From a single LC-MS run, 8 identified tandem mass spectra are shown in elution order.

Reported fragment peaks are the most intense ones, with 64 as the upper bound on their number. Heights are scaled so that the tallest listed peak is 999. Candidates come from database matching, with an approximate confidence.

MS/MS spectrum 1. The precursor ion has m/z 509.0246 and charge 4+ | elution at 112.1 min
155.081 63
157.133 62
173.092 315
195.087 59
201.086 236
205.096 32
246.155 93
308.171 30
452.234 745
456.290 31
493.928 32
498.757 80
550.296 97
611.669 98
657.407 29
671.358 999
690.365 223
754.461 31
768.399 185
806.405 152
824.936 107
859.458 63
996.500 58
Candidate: AEAILGHPVEVISGREEAR (strong, 90%)
Precursor mass error: -0.4 ppm; Cleavages seen: 5 of 18; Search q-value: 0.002; Order not fixed by the main ion series: A1-E2, A3-I4, G6-H7, P8-E17, A18-R19
Peak labels:
- 173.092: a(2)
- 195.087: int GH
- 201.086: b(2)
- 246.155: y(2)
- 308.171: int LGH
- 550.296: y(15)^3+
- 611.669: y(17)^3+
- 671.358: y(12)^2+
- 768.399: y(14)^2+
- 824.936: y(15)^2+

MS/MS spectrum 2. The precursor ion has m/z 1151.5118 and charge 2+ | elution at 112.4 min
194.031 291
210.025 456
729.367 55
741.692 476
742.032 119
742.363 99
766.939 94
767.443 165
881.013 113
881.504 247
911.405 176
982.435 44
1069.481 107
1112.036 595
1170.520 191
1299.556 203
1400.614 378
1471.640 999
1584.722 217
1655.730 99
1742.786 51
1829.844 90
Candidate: GTADQSSAIATETSAGMEQQYR (strong, 90%)
Precursor mass error: -3.9 ppm; Cleavages seen: 10 of 21; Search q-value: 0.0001; Order not fixed by the main ion series: G1-Q5, S7-A8, G16-R22
Peak labels:
- 911.405: y(7)
- 982.435: y(8)
- 1069.481: y(9)
- 1170.520: y(10)
- 1299.556: y(11)
- 1400.614: y(12)
- 1471.640: y(13)
- 1584.722: y(14)
- 1742.786: y(16)
- 1829.844: y(17)

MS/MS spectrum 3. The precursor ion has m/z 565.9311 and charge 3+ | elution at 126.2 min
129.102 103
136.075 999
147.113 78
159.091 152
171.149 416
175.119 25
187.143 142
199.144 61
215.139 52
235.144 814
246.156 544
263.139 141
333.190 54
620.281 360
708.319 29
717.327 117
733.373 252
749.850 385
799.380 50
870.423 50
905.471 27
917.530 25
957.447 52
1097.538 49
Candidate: YVEAEFSHIGAMDAR (very strong, 99%)
Precursor mass error: -0.5 ppm; Cleavages seen: 6 of 14; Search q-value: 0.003; Order not fixed by the main ion series: Y1-V2, E3-F6, H8-I9, G10-D13
Peak labels:
- 136.075: immonium Y
- 175.119: y(1)
- 235.144: a(2)
- 246.156: y(2)
- 263.139: b(2)
- 620.281: y(6)
- 708.319: y(13)-H2O^2+
- 717.327: y(13)^2+
- 870.423: y(8)
- 957.447: y(9)

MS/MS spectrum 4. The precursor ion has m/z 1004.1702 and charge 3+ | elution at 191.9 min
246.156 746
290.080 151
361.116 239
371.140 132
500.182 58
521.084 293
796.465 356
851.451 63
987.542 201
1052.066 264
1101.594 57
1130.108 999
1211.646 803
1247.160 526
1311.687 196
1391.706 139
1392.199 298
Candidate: EVC[+57.0215]EAYGVEGLEFGREYIIPKPLDAR (strong, 90%)
Precursor mass error: -0.6 ppm; Cleavages seen: 10 of 25; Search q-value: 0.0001; Order not fixed by the main ion series: E1-V2, G10-I19, P20-D24, A25-R26
Peak labels:
- 246.156: y(2)
- 290.080: int C[+57.0215]E
- 361.116: int C[+57.0215]EA
- 371.140: b(3)-H2O
- 500.182: b(4)-H2O
- 796.465: y(7)
- 987.542: y(17)^2+
- 1052.066: y(18)^2+
- 1101.594: y(19)^2+
- 1130.108: y(20)^2+
- 1211.646: y(21)^2+
- 1247.160: y(22)^2+
- 1311.687: y(23)^2+
- 1391.706: y(24)^2+
- 1392.199: y(24)^2+ isotope

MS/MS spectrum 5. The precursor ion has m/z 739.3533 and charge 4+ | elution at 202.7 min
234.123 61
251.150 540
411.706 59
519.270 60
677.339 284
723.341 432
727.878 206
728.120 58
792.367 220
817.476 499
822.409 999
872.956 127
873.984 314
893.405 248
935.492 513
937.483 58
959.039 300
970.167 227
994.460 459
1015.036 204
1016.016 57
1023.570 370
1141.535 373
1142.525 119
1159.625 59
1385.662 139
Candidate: HLNSGDVVIFSAGTGNPFFTTDSAAC[+57.0215]LR (strong, 90%)
Precursor mass error: -6.3 ppm; Cleavages seen: 10 of 27; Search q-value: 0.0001; Order not fixed by the main ion series: H1-L2, N3-V7, F10-F18, S23-A24, A25-R28
Peak labels:
- 251.150: b(2)
- 411.706: b(8)^2+
- 519.270: y(4)
- 677.339: y(6)
- 723.341: b(7)
- 792.367: y(7)
- 822.409: b(8)
- 893.405: y(8)
- 935.492: b(9)
- 994.460: y(9)
- 1141.535: y(10)

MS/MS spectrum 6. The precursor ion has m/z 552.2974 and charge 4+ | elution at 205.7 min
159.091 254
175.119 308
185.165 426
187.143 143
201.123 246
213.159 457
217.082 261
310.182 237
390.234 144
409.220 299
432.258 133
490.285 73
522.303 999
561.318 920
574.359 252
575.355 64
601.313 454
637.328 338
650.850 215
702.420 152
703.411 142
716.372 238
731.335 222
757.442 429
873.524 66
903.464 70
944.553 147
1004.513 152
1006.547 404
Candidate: HTAVIPIAGDQVTNDIAMALR (strong, 90%)
Precursor mass error: +1.3 ppm; Cleavages seen: 8 of 20; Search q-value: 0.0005; Order not fixed by the main ion series: H1-V4, I7-V12, N14-I16, M18-L20
Peak labels:
- 175.119: y(1)
- 310.182: b(6)^2+
- 409.220: b(4)
- 490.285: y(4)
- 522.303: b(5)
- 561.318: y(5)
- 903.464: y(8)
- 1004.513: y(9)

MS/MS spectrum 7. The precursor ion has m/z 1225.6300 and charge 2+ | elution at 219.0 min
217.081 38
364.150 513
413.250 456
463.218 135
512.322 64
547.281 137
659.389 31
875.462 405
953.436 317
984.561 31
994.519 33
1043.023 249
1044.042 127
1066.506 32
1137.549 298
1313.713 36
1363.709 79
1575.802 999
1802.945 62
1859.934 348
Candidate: SEFVKGGGIPDLIAIYQDASGNAK (strong, 90%)
Precursor mass error: -1.4 ppm; Cleavages seen: 11 of 23; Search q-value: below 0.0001; Order not fixed by the main ion series: S1-E2, G7-I9, P10-D11, Y16-D18, A19-K24
Peak labels:
- 217.081: b(2)
- 364.150: b(3)
- 463.218: b(4)
- 547.281: y(6)
- 875.462: b(9)
- 953.436: y(9)
- 994.519: y(20)^2+
- 1044.042: y(21)^2+
- 1066.506: y(10)
- 1137.549: y(11)
- 1313.713: b(13)
- 1363.709: y(13)
- 1575.802: y(15)
- 1802.945: y(18)
- 1859.934: y(19)

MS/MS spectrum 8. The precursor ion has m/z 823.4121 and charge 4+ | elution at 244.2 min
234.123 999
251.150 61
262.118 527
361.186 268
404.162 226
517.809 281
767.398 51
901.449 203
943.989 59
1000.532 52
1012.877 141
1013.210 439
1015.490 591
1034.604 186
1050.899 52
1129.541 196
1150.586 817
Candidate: NFVDLSDSIGDQIEEHLTQDPTHNLALIR (strong, 90%)
Precursor mass error: -0.7 ppm; Cleavages seen: 7 of 28; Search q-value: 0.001; Order not fixed by the main ion series: N1-F2, D4-L5, S6-I9, G10-Q12, E14-D20, P21-R29
Peak labels:
- 234.123: a(2)
- 251.150: int HL
- 262.118: b(2)
- 361.186: b(3)
- 517.809: y(9)^2+
- 767.398: y(20)^3+
- 901.449: y(24)^3+
- 943.989: y(16)^2+
- 1000.532: y(17)^2+
- 1034.604: y(9)
- 1150.586: y(20)^2+

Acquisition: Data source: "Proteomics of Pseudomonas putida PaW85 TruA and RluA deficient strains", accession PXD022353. Sample source (organism): Pseudomonas putida KT2440. Digestion: trypsin. For these measurements the instrument was LTQ Orbitrap XL.